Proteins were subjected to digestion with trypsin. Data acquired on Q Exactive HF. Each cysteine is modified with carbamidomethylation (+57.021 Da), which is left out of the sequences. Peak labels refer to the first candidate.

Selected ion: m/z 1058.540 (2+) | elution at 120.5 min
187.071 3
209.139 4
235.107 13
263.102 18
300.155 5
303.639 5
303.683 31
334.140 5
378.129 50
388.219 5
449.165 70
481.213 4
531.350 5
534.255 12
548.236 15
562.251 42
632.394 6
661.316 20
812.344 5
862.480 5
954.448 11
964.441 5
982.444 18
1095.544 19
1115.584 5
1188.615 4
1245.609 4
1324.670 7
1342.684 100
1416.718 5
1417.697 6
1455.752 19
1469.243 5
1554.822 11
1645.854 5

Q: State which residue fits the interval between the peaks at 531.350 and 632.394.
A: Gap: 101.044 | Match: threonine (T) | Residue mass: 101.048

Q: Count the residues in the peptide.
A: Peptide length = 19 residues.

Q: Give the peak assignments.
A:
531.35: y5
632.39: y6
862.48: y8
1188.62: y10
1342.68: y12
1455.75: y13
1554.82: y14
263.10: b2
378.13: b3
449.17: b4
562.25: b5
661.32: b6
1324.67: y12-18
235.11: a2
534.26: a5
187.07: int DA
300.16: int DAI
334.14: int FDA

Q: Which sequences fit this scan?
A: DFDAIVIPGYYTETGLITK
Posterior probability: 90%
Could also be: nothing close

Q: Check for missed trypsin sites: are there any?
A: No.

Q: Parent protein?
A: ABC transporter substrate-binding protein (IGS65_000420, A0AAX1K2I9), residues 232 to 250.

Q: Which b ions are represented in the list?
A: b2, b3, b4, b5 and b6.

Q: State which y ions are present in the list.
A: y5, y6, y8, y10, y12, y13 and y14.